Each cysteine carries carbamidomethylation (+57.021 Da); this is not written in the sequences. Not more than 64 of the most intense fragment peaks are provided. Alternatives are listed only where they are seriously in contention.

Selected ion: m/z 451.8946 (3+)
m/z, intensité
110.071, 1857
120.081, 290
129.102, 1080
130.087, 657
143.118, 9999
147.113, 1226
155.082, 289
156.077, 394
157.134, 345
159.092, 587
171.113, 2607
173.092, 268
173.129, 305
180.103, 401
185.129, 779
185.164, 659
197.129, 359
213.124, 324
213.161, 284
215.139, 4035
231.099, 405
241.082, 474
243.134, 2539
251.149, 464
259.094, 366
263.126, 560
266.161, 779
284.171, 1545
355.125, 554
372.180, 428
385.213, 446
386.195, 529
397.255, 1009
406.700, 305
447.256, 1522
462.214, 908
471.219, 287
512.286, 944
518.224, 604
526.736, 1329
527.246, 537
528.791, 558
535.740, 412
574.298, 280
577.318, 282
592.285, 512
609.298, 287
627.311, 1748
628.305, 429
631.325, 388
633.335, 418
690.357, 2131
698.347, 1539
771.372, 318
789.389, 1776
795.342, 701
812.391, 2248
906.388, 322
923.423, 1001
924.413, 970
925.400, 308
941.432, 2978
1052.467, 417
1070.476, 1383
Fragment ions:
y1 +K: 147.113
y2 +H: 284.171
y3 +L: 397.255
y4 +D: 512.286
y5 +D: 627.311
y6 +A: 698.347
y7 +N: 812.391
y7²⁺: 406.700
y8 +E: 941.432
y8²⁺: 471.219
y9 +E: 1070.476
y9²⁺: 535.740
y10²⁺ +L: 592.285
b2 +AV: 171.113
y1-H2O: 129.102
y1-NH3: 130.087
y2-H2O: 266.161
y5-H2O: 609.298
y8-H2O: 923.423
y8-NH3: 924.413
y8-H2O²⁺: 462.214
y9-H2O: 1052.467
y9-H2O²⁺: 526.736
a2: 143.118
int VL-CO: 185.164
int VL: 213.161
int LE-CO: 215.139
int EE-CO: 231.099
int EE-H2O: 241.082
int LE: 243.134
int LH: 251.149
int EE: 259.094
int LEE: 372.180
imm H: 110.071
Likeliest peptide: AVLEENADDLHK
ID confidence: very high
Alternative assignments: -
Mods: none
Error: +3.5 ppm
Intensity explained: 74%
Backbone bonds with an ion: 10 of 11
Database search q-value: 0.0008
From protein: Lysoplasmalogenase isoform X1 (tmem86b, A0AC58IZM4)
Protein positions: 234-245
Organism: Danio rerio
Neutral mass: 1352.662 Da

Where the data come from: Sample species: Danio rerio. Zebrafish carrying CRISPR knockout alleles of naa80, the actin N-terminal acetyltransferase, were used to test whether Naa80 acetylates actins in vivo. Skeletal muscle, heart and gut from wild-type, heterozygous and homozygous (two allele) adult fish were analysed by shotgun proteomics to read actin N-terminal acetylation status. The sample: material: gut; genotype: wild type. Protein digestion was performed with trypsin. Fragmentation by HCD; spectra measured on Orbitrap Exploris 480.